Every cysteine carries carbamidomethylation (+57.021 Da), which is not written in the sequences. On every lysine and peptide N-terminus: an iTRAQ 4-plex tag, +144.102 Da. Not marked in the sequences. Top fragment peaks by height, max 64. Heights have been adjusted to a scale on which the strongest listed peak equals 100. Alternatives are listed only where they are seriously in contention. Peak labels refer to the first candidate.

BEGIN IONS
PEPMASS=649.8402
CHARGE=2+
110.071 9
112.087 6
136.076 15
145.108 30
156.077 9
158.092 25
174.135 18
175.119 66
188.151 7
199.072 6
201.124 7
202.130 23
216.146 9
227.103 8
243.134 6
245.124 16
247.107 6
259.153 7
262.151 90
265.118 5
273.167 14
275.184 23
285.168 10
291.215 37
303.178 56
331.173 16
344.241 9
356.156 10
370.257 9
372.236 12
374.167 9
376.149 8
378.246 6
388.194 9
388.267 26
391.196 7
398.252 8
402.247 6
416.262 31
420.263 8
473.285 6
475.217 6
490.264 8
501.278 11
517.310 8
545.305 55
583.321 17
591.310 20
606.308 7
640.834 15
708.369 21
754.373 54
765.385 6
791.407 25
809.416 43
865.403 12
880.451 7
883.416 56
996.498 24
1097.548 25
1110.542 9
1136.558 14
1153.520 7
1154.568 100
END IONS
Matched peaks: 262.151 y2, 175.119 y1, 303.178 b2, 883.416 y7, 545.305 b4, 754.373 y6, 809.416 b6, 416.262 b3, 145.108 tag ion, 388.267 a3, 158.092 y1-NH3, 791.407 b6-H2O, 1097.548 y9, 996.498 y8, 202.130 b1, 275.184 a2, 708.369 b5, 591.310 y5, 174.135 a1, 245.124 y2-NH3, 640.834 p-H2O++, 136.076 imm Y, 865.403 y7-H2O, 285.168 b2-H2O, 374.167 y3-NH3, 398.252 b3-H2O, 490.264 y4, 517.310 a4, 201.124 int. TV, 391.196 y3, 112.087 imm R-NH3, 243.134 int. IE, 247.107 int. YT-H2O, 265.118 int. YT
Candidates, best first:
* GTIEYTVESR, probability 99%
Modified residues: only the fixed ones
Chemical formula: C53[13C]3H91N14[15N]O20
Calculated mass: 1297.6636 Da
Error: +1.7 ppm
Share of listed intensity explained: 68%
Bond coverage: 9 of 9
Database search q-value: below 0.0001
Protein's organism: Mus musculus
Neutral mass: 1297.666 Da

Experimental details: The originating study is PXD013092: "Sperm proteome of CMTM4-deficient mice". The material is from Mus musculus. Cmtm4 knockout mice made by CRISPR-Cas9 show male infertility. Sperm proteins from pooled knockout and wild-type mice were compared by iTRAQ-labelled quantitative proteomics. The digestion used trypsin. Data acquired on Q Exactive.